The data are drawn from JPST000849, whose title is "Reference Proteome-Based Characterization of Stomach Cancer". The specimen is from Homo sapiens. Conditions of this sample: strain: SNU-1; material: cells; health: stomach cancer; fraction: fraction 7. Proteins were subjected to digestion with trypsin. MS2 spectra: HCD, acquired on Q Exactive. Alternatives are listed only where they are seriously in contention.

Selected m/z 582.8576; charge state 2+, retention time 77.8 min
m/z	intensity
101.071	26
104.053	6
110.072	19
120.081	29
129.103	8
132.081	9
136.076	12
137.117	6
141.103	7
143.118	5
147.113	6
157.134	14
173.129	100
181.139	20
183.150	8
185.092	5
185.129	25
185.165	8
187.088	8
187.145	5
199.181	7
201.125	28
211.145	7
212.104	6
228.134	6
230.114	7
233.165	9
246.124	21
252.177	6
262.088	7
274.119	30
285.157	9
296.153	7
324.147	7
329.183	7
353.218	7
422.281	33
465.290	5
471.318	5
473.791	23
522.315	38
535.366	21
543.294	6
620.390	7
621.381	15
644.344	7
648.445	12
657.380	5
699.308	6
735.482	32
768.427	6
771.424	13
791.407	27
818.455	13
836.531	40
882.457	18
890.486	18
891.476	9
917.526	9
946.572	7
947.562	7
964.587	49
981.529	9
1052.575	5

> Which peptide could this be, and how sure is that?
TVQTSLLGLAR(+6) - firm, 99%

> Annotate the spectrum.
173.13 is a2 | 964.59 is y9 | 836.53 is y8 | 422.28 is y4 | 735.48 is y7 | 201.13 is b2 | 101.07 is immonium Q | 185.13 is internal LA | 473.79 is y9-H2O++ | 535.37 is y5 | 181.14 is y1 | 157.13 is internal LA-CO | 648.45 is y6 | 947.56 is y9-NH3 | 230.11 is internal QT | 329.18 is b3 | 946.57 is y9-H2O | 212.10 is internal QT-H2O | 228.13 is internal VQ | 252.18 is y2

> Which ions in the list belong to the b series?
b2 and b3.